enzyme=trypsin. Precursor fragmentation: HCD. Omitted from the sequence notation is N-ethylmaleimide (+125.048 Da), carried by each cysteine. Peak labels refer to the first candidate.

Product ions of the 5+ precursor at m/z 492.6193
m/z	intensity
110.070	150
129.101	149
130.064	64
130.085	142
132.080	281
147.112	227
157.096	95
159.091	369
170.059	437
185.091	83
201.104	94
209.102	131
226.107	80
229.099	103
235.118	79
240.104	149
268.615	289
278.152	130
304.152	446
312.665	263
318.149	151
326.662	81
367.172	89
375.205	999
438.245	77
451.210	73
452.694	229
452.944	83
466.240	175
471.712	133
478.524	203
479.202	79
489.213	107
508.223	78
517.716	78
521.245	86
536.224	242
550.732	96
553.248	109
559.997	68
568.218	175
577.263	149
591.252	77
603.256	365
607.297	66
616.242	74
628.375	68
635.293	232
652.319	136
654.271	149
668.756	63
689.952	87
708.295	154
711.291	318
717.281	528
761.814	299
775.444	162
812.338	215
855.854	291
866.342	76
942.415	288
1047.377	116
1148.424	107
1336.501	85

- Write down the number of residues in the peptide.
  Length: 21 residues.

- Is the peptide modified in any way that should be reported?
  Modifications to report: none.

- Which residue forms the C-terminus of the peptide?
  Lysine (K)

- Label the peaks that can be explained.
  147.112  y1 +K
278.152  y2 +M
375.205  y3 +P
577.263  y5 +SD
942.415  y8 +PHM
471.712  y8 2+
654.271  y10 2+ +CH
711.291  y11 2+ +N
761.814  y12 2+ +T
812.338  y13 2+ +T
855.854  y14 2+ +S
603.256  y15 3+ +P
553.248  b5
652.319  b6 +V
326.662  b6 2+
129.101  y1-H2O
130.085  y1-NH3
489.213  precursor-NH3 5+
157.096  GV internal
185.091  PS internal
201.104  PM-CO internal
229.099  PM internal
235.118  HP internal
367.172  ATHG internal
568.218  PHMSD internal
110.070  imm(H)
159.091  imm(W)

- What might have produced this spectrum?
  WATHGVPSTTNCHPHMSDPMK
Match confidence: near certain
Competing matches: nothing close

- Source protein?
  D-fructose-6-phosphate amidotransferase (FGENESH: predicted gene_2.173, A0A0K3C8F4, Rhodotorula toruloides), residues 2034 to 2054; number of other genes with the same peptide: 2.